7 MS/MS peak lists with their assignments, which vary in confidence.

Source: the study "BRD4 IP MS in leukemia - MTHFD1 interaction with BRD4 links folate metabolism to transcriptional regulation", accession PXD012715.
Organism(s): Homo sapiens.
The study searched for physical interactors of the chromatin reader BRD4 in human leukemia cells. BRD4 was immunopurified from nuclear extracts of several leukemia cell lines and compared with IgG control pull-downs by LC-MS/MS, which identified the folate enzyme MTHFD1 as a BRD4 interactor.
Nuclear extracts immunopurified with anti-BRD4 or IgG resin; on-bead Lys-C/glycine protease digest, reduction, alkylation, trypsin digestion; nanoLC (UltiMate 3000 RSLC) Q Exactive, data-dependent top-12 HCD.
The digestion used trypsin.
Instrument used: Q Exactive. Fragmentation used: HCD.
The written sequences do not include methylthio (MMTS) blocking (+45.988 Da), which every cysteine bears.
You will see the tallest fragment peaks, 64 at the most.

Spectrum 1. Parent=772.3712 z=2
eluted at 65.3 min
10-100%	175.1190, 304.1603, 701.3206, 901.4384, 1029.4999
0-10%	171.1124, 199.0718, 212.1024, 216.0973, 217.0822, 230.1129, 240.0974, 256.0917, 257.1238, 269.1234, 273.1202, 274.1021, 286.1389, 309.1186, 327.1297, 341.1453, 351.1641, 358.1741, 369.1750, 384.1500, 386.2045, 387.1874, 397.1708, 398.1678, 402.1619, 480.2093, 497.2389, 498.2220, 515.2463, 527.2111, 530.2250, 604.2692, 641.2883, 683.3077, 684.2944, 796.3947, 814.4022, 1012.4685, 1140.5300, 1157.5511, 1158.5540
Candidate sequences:
1) LGDTQQSIPGNEER [99%]
Ions assigned:
m/z 171.11: b2+
m/z 175.12: y1+
m/z 199.07: internal DT-H2O
m/z 212.10: internal TQ-H2O
m/z 216.10: internal QS
m/z 217.08: internal DT
m/z 230.11: internal TQ
m/z 256.09: internal GDT-H2O
m/z 257.12: internal QQ
m/z 269.12: internal PGN
m/z 274.10: internal GDT
m/z 286.14: b3+
m/z 304.16: y2+
m/z 358.17: internal TQQ
m/z 369.18: b4-H2O+
m/z 387.19: b4+
m/z 398.17: internal PGNE
m/z 402.16: internal GDTQ
m/z 497.24: b5-H2O+
m/z 498.22: b5-NH3+
m/z 515.25: b5+
m/z 527.21: internal PGNEE
m/z 530.23: y4-NH3+
m/z 604.27: y5+
m/z 683.31: y6-H2O+
m/z 684.29: y6-NH3+
m/z 701.32: y6+
m/z 796.39: y7-H2O+
m/z 814.40: y7+
m/z 901.44: y8+
m/z 1012.47: y9-NH3+
m/z 1029.50: y9+
m/z 1140.53: y10-NH3+
m/z 1157.55: y10+
m/z 1158.55: y10+ isotope

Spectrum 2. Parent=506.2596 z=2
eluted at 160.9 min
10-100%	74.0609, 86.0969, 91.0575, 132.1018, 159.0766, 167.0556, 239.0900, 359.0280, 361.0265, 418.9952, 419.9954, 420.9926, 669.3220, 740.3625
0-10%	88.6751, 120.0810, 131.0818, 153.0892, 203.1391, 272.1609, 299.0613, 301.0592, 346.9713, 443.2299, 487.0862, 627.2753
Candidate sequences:
1) ASLNWHQR [80%]
2) anything else [20%]
Ions assigned:
m/z 86.10: imm. L/I
m/z 131.08: a2+
m/z 159.08: b2+
m/z 272.16: b3+
m/z 740.36: y5+

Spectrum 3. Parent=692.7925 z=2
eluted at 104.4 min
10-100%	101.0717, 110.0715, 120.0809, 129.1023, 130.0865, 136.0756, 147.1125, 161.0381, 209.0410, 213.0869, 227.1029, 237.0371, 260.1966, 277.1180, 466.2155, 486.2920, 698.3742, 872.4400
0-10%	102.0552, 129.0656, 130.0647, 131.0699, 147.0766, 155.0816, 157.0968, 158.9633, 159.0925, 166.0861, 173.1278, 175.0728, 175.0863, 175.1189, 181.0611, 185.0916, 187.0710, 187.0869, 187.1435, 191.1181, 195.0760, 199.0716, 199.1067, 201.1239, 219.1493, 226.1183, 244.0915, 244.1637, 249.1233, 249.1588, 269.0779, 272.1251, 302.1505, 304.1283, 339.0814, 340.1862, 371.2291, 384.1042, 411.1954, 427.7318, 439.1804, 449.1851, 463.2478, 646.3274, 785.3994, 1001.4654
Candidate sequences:
1) SCFESSPDPELK [99%]
Ions assigned:
m/z 102.06: imm. E
m/z 120.08: imm. F
m/z 129.10: y1-H2O+
m/z 130.09: y1-NH3+
m/z 147.08: internal SS-CO
m/z 147.11: y1+
m/z 157.10: internal SP-CO
m/z 175.07: internal SS
m/z 185.09: internal SP
m/z 199.11: internal PE-CO
m/z 209.04: a2+
m/z 213.09: internal PD
m/z 227.10: internal PE
m/z 237.04: b2+
m/z 249.12: internal FE-CO
m/z 260.20: y2+
m/z 272.13: internal SSP
m/z 277.12: internal FE
m/z 340.19: internal PEL
m/z 371.23: y3-H2O+
m/z 384.10: b3+
m/z 439.18: internal PDPE
m/z 486.29: y4+
m/z 698.37: y6+
m/z 785.40: y7+
m/z 872.44: y8+
m/z 1001.47: y9+

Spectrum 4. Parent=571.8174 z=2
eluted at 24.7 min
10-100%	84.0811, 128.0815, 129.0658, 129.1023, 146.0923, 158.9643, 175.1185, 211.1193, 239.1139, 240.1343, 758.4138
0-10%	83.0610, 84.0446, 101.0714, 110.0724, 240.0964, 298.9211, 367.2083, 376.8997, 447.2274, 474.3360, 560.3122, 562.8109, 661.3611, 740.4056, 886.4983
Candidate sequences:
1) QQKPTLSGQR [99%]
Ions assigned:
m/z 84.04: imm. Q-NH3
m/z 84.08: imm. K-NH3
m/z 101.07: a1+
m/z 175.12: y1+
m/z 239.11: b2-H2O+
m/z 240.10: b2-NH3+
m/z 367.21: b3-H2O+
m/z 447.23: y4+
m/z 560.31: y5+
m/z 562.81: precursor-H2O++
m/z 661.36: y6+
m/z 740.41: y7-H2O+
m/z 758.41: y7+
m/z 886.50: y8+

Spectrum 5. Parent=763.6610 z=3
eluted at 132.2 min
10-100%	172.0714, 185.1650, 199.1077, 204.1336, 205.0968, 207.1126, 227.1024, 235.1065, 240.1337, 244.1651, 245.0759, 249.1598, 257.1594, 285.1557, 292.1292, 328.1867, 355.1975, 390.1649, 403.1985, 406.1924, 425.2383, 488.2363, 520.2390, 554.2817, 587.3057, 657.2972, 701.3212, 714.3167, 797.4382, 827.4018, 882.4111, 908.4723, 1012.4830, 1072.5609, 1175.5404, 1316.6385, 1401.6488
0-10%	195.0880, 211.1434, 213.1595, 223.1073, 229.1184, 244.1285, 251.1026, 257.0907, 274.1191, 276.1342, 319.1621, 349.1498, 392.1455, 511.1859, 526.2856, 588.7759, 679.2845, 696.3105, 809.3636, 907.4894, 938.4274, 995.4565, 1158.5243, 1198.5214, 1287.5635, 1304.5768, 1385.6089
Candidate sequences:
1) GNLYSFGCPEYGQLGHNSDGK [99%]
Ions assigned:
m/z 172.07: b2+
m/z 195.09: y4-NH3++
m/z 199.11: internal PE-CO
m/z 204.13: y2+
m/z 205.10: internal FG
m/z 207.11: internal SF-CO
m/z 223.11: internal YS-CO
m/z 227.10: internal PE
m/z 235.11: internal SF
m/z 251.10: internal YS
m/z 257.16: a3+
m/z 274.12: internal SFG-H2O
m/z 285.16: b3+
m/z 292.13: internal SFG
m/z 319.16: y3+
m/z 349.15: y7-NH3++
m/z 390.16: internal PEY
m/z 406.19: y4+
m/z 520.24: y5+
m/z 657.30: y6+
m/z 696.31: y7-H2O+
m/z 701.32: y13++
m/z 714.32: y7+
m/z 827.40: y8+
m/z 938.43: y9-NH3+
m/z 995.46: y10-NH3+
m/z 1012.48: y10+
m/z 1158.52: y11-NH3+
m/z 1175.54: y11+
m/z 1287.56: y12-NH3+
m/z 1304.58: y12+
m/z 1401.65: y13+

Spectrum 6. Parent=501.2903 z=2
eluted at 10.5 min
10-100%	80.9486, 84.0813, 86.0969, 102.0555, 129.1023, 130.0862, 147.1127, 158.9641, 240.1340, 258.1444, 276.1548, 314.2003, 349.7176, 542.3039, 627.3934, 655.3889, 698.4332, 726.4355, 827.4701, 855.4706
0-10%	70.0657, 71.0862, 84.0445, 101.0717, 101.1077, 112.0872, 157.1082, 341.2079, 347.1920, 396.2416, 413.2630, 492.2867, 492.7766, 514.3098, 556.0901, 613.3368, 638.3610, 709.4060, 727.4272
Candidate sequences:
1) RKQELAEK [99%]
Ions assigned:
m/z 84.04: imm. E-H2O
m/z 84.08: imm. K-NH3
m/z 86.10: imm. L/I
m/z 101.07: imm. Q
m/z 101.11: imm. K
m/z 102.06: imm. E
m/z 112.09: imm. R-NH3
m/z 129.10: y1-H2O+
m/z 130.09: y1-NH3+
m/z 147.11: y1+
m/z 258.14: y2-H2O+
m/z 276.15: y2+
m/z 347.19: y3+
m/z 413.26: b3+
m/z 492.29: precursor-H2O++
m/z 492.78: precursor-NH3++
m/z 514.31: a4+
m/z 542.30: b4+
m/z 627.39: a5+
m/z 638.36: b5-NH3+
m/z 655.39: b5+
m/z 709.41: b6-NH3+
m/z 827.47: y7-H2O+
m/z 855.47: b7+

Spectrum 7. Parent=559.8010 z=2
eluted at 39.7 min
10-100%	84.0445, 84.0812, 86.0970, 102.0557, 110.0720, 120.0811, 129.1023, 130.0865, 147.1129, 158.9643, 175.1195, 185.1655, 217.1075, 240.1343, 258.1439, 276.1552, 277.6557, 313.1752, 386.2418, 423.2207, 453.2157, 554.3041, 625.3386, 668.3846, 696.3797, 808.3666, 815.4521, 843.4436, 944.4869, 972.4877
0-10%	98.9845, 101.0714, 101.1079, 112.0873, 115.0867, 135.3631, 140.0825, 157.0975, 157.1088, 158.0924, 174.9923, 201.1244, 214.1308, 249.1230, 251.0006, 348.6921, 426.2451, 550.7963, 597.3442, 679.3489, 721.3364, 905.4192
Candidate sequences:
1) RTPAQAAFEK [99%]
Ions assigned:
m/z 84.04: imm. E-H2O
m/z 84.08: imm. K-NH3
m/z 101.07: imm. Q
m/z 101.11: imm. K
m/z 102.06: imm. E
m/z 112.09: imm. R-NH3
m/z 120.08: imm. F
m/z 129.10: y1-H2O+
m/z 130.09: y1-NH3+
m/z 147.11: y1+
m/z 258.14: y2-H2O+
m/z 276.16: y2+
m/z 277.66: b5++
m/z 313.18: b6++
m/z 348.69: b7++
m/z 423.22: y3+
m/z 426.25: b4+
m/z 550.80: precursor-H2O++
m/z 554.30: b5+
m/z 597.34: a6+
m/z 625.34: b6+
m/z 668.38: a7+
m/z 679.35: b7-NH3+
m/z 696.38: b7+
m/z 815.45: a8+
m/z 843.44: b8+
m/z 944.49: y9-H2O+
m/z 972.49: b9+